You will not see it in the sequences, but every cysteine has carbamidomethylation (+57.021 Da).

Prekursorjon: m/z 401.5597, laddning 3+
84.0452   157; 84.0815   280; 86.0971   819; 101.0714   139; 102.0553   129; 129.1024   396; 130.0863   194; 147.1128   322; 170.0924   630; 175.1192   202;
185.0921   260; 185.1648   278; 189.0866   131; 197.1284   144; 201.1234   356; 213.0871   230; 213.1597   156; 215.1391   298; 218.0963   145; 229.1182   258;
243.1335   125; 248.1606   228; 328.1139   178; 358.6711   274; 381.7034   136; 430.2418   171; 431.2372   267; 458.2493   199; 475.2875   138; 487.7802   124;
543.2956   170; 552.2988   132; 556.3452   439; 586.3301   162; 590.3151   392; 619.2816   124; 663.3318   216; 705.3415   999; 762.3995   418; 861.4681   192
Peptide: VEIVVEKDGSK
Confidence: confident
Modified residues: none; Formula: C52H91N13O19; Monoisotopic mass: 1201.6554 Da; Error: +1.5 ppm; Bond coverage: 6 of 10; Order not fixed by the main ion series: E6-S10
Matched peaks: 84.0452 -> Imm-E-18; 84.0815 -> Imm-K-17; 86.0971 -> Imm-L/I; 102.0553 -> Imm-E; 129.1024 -> y(1)-18; 130.0863 -> y(1)-17; 147.1128 -> y(1); 201.1234 -> a(2); 229.1182 -> b(2); 381.7034 -> y(7)^2+; 431.2372 -> y(8)^2+; 487.7802 -> y(9)^2+; 543.2956 -> y(10)-18^2+; 552.2988 -> y(10)^2+; 663.3318 -> y(6); 762.3995 -> y(7); 861.4681 -> y(8)

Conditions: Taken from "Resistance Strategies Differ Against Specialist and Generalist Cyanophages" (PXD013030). Sample details: organism: Synechococcus; treatment: cyanophage infection. Digest: trypsin. Fragmentation: HCD; instrument: Q Exactive.